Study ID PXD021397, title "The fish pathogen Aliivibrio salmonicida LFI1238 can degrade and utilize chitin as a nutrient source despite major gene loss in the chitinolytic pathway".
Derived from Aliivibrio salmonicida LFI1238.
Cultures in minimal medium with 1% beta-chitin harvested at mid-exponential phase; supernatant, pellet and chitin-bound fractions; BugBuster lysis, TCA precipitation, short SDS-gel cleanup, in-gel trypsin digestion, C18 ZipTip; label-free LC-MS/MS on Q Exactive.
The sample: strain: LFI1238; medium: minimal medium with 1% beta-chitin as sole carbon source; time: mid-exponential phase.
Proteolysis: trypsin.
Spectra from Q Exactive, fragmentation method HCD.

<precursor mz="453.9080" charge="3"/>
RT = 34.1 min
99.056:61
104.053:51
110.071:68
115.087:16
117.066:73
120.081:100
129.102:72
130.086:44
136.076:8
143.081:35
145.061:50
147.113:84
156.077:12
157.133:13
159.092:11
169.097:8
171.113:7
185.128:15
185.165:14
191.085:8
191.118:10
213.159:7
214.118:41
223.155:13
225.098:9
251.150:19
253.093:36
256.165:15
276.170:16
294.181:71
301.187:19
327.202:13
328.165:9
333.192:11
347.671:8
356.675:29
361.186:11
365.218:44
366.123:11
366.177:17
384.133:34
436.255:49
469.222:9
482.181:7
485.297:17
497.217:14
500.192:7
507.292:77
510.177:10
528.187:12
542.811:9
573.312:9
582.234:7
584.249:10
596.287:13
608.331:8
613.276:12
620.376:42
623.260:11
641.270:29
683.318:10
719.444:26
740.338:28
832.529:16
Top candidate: GSMDHLVIAAAFK
ID confidence: 99%
Calculated monoisotopic mass: 1358.7017 Da
Matched intensity: 83%
Organism: Aliivibrio salmonicida
Fragment assignments: [(147.11, "y1"), (294.18, "y2"), (365.22, "y3"), (436.26, "y4"), (507.29, "y5"), (620.38, "y6"), (719.44, "y7"), (832.53, "y8"), (485.30, "y9²⁺"), (542.81, "y10²⁺"), (608.33, "y11²⁺"), (145.06, "b2"), (528.19, "b5"), (641.27, "b6"), (740.34, "b7"), (129.10, "y1-H2O"), (130.09, "y1-NH3"), (276.17, "y2-H2O"), (510.18, "b5-H2O"), (623.26, "b6-H2O"), (117.07, "a2"), (500.19, "a5"), (613.28, "a6"), (115.09, "AA-CO internal"), (143.08, "AA internal"), (157.13, "IA-CO internal"), (185.13, "IA internal"), (185.17, "LV-CO internal"), (213.16, "LV internal"), (214.12, "AAA internal"), (223.16, "HL-CO internal"), (225.10, "DH-CO internal"), (251.15, "HL internal"), (253.09, "DH internal"), (256.17, "IAA internal"), (327.20, "IAAA internal"), (361.19, "AAAF internal"), (366.18, "DHL internal"), (384.13, "MDH internal"), (497.22, "MDHL internal"), (104.05, "imm. M"), (110.07, "imm. H"), (120.08, "imm. F")]